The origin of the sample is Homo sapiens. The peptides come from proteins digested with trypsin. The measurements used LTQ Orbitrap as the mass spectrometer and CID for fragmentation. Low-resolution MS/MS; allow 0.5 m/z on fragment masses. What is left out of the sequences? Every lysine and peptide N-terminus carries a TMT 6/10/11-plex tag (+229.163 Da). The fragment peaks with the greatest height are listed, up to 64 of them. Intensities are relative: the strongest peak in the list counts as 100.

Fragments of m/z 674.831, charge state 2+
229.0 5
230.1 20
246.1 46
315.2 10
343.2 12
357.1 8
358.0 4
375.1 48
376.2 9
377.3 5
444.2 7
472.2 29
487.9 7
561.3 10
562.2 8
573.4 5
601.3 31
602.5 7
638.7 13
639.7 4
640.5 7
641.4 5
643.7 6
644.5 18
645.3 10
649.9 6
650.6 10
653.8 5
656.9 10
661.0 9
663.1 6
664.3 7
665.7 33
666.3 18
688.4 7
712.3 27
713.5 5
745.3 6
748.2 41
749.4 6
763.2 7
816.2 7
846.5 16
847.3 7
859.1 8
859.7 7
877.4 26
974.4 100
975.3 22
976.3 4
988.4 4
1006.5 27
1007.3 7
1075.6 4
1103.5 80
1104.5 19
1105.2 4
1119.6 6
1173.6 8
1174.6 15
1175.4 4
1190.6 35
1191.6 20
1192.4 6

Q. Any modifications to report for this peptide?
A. Nope.

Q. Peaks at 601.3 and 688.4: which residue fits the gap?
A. A difference of 87.1 is observed; it matches serine (S), residue mass 87.0.

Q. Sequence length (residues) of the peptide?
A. 10 amino acid residues.

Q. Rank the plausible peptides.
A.
#1 IEESGNDEAR (confidence 0.99)

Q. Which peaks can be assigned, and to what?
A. y2 at 246.1, a1 at 315.2, b1 at 343.2, y3-18 at 357.1, y3 at 375.1, y3 iso1 at 376.2, a2 at 444.2, b2 at 472.2, a3 at 573.4, b3 at 601.3, b3 iso1 at 602.5, prec-18^2 at 665.7, b4 at 688.4, b5 at 745.3, y7 at 748.2, y8 at 877.4, b7 at 974.4, b7 iso1 at 975.3, y9-18 at 988.4, y9 at 1006.5, y9 iso1 at 1007.3, a8 at 1075.6, b8 at 1103.5, b8 iso1 at 1104.5, b9 at 1174.6, b9 iso1 at 1175.4

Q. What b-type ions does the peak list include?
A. b1, b2, b3, b4, b5, b7, b8 and b9.